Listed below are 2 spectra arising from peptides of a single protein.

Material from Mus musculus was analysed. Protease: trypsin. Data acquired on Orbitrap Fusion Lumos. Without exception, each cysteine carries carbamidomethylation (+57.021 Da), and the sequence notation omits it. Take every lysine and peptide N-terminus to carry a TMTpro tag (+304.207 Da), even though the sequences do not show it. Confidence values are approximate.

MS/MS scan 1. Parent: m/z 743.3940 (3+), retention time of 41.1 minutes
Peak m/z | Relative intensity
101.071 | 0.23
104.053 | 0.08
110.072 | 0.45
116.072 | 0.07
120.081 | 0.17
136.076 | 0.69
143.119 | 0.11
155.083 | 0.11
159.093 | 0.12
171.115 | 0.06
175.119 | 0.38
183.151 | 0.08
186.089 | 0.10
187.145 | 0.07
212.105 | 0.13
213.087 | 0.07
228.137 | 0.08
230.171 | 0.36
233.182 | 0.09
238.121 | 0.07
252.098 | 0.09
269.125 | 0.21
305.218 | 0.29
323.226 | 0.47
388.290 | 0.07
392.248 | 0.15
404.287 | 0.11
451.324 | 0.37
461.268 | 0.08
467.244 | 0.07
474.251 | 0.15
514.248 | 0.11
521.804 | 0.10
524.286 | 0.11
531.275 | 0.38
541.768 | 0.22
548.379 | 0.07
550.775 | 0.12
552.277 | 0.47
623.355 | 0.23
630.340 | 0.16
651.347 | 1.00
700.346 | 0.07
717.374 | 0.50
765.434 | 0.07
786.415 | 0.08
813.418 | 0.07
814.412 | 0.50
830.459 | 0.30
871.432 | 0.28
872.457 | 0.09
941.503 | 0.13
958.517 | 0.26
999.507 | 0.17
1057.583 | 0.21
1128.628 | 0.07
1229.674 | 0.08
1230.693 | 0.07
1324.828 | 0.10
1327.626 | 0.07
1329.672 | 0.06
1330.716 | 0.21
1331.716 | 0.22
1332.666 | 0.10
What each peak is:
175.119	y1 +R
474.251	y4 +PMA
531.275	y5 +G
630.340	y6 +V
717.374	y7 +S
830.459	y8 +L
958.517	y9 +Q
1057.583	y10 +V
1128.628	y11 +A
1229.674	y12 +T
392.248	b1 +S
552.277	b2 +C
651.347	b3 +V
814.412	b4 +Y
871.432	b5 +G
514.248	y5-NH3
700.346	y7-NH3
524.286	a2
623.355	a3
786.415	a4
143.119	AV-CO internal
155.083	GP internal
171.115	AV internal
186.089	GQ internal
228.137	VQ internal
101.071	immonium Q
104.053	immonium M
136.076	immonium Y
305.218	cleaved tag
Hits:
#1 SCVYGQTAVQLSVGPMAR [very strong, 99%]

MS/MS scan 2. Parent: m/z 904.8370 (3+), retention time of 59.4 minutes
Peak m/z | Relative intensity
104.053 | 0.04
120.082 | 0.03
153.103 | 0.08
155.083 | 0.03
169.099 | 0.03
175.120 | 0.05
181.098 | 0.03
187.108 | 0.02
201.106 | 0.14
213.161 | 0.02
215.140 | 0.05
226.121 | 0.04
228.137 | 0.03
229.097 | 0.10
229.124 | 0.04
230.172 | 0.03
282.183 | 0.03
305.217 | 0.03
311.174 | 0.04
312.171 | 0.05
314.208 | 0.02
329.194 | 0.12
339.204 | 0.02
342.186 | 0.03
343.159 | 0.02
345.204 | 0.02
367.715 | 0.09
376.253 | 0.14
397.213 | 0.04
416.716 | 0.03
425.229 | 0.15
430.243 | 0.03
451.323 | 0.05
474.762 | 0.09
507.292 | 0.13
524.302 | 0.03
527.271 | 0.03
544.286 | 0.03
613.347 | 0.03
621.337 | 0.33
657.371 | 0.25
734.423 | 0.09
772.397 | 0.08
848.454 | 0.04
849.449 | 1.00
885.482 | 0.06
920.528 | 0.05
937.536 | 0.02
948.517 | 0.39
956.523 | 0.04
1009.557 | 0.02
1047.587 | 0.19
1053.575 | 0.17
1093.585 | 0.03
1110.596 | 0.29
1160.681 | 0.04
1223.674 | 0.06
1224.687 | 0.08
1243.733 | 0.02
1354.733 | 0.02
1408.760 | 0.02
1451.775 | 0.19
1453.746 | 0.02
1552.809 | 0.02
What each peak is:
175.120	y1 +R
329.194	y3 +PG
430.243	y4 +T
544.286	y5 +N
657.371	y6 +L
772.397	y7 +D
885.482	y8 +L
956.523	y9 +A
1053.575	y10 +P
1110.596	y11 +G
1223.674	y12 +L
1451.775	y14 +PM
1552.809	y15 +T
376.253	b1 +A
507.292	b2 +M
621.337	b3 +N
734.423	b4 +L
849.449	b5 +D
948.517	b6 +V
1047.587	b7 +V
1160.681	b8 +L
312.171	y3-NH3
920.528	a6
155.083	GP internal
169.099	PA internal
213.161	VL internal
215.140	LT internal
226.121	GPA internal
228.137	NL internal
282.183	PAL internal
314.208	VLT internal
339.204	LGPA internal
342.186	PML internal
397.213	PALD internal
104.053	immonium M
305.217	cleaved tag
1224.687	y12 M+1
Hits:
#1 AMNLDVVLTPMLGPALDLNTPGR [very strong, 99%]

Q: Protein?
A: Fatty-acid amide hydrolase 1 (Faah, O08914).

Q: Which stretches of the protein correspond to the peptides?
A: SCVYGQTAVQLSVGPMAR (268-285), AMNLDVVLTPMLGPALDLNTPGR (464-486).

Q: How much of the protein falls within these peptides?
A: Of the 579 residues in the protein, the peptides cover 41, or 7%.